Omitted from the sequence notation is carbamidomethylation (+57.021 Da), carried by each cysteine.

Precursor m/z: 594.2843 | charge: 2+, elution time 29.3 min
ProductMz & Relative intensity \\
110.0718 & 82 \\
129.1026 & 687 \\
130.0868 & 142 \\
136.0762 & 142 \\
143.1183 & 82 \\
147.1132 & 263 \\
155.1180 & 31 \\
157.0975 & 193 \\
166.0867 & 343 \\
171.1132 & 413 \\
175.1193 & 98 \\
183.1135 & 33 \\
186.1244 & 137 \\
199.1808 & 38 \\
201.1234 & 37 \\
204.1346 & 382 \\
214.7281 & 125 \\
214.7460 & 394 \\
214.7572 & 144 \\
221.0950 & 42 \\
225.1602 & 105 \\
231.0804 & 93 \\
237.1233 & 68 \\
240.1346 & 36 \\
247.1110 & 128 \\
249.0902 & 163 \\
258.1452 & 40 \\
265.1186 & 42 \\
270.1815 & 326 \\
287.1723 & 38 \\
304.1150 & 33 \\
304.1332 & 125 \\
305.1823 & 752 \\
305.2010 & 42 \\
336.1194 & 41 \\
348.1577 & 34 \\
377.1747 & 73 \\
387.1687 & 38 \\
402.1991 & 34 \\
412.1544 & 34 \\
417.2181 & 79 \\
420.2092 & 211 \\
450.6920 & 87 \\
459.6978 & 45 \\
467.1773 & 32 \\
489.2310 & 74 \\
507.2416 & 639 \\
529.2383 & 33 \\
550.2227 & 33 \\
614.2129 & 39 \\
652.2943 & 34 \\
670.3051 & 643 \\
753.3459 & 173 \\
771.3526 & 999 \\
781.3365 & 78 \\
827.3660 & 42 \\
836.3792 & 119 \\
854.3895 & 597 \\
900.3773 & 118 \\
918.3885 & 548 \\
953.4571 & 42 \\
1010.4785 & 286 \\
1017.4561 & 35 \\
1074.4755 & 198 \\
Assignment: LGVM(ox)TYSDTGK - 0.99
Formula: C50H82N12O19S
Theoretical neutral mass: 1186.5540 Da
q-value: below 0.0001
Protein: ATP-dependent zinc metalloprotease YME1L1 (YME1L1, Q96TA2)
Position in protein: 698-708
Taxon: Homo sapiens
Neutral mass: 1186.554 Da
Peak assignments: 147.1132 -> y1 +K, 204.1346 -> y2 +G, 305.1823 -> y3 +T, 420.2092 -> y4 +D, 507.2416 -> y5 +S, 670.3051 -> y6 +Y, 771.3526 -> y7 +T, 918.3885 -> y8 +M(ox), 459.6978 -> y8²⁺, 1017.4561 -> y9 +V, 1074.4755 -> y10 +G, 171.1132 -> b2 +LG, 270.1815 -> b3 +V, 417.2181 -> b4 +M(ox), 129.1026 -> y1-H2O, 130.0868 -> y1-NH3, 186.1244 -> y2-H2O, 287.1723 -> y3-H2O, 402.1991 -> y4-H2O, 489.2310 -> y5-H2O, 652.2943 -> y6-H2O, 753.3459 -> y7-H2O, 377.1747 -> y7-H2O²⁺, 854.3895 -> y8-CH4SO, 900.3773 -> y8-H2O, 450.6920 -> y8-H2O²⁺, 953.4571 -> y9-CH4SO, 1010.4785 -> y10-CH4SO, 143.1183 -> a2, 157.0975 -> int(GV), 221.0950 -> int(M(ox)T-CO), 231.0804 -> int(M(ox)T-H2O), 237.1233 -> int(TY-CO), 247.1110 -> int(VM(ox)), 249.0902 -> int(M(ox)T), 265.1186 -> int(TY), 304.1150 -> int(SDT), 304.1332 -> int(GVM(ox)), 348.1577 -> int(VM(ox)T), 412.1544 -> int(M(ox)TY), 467.1773 -> int(TYSD), 136.0762 -> imm Y

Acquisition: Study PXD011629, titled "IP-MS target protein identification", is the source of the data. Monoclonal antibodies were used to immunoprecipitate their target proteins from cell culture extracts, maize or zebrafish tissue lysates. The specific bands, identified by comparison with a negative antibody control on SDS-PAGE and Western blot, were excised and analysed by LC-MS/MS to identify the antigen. Antibody cross-linked to CNBr-activated Sepharose 4B, pull-down from membrane or nuclear extracts; target band excised from Coomassie-stained SDS-PAGE, in-gel digested; LC-MS/MS on Q Exactive or LTQ Orbitrap Velos. Experimental condition: material: SDS-PAGE gel band of immunoprecipitate; treatment: immunoprecipitation with monoclonal antibody; extract: antibody pull-down, in-gel digest. The digesting enzyme was trypsin. The spectra were recorded with HCD fragmentation.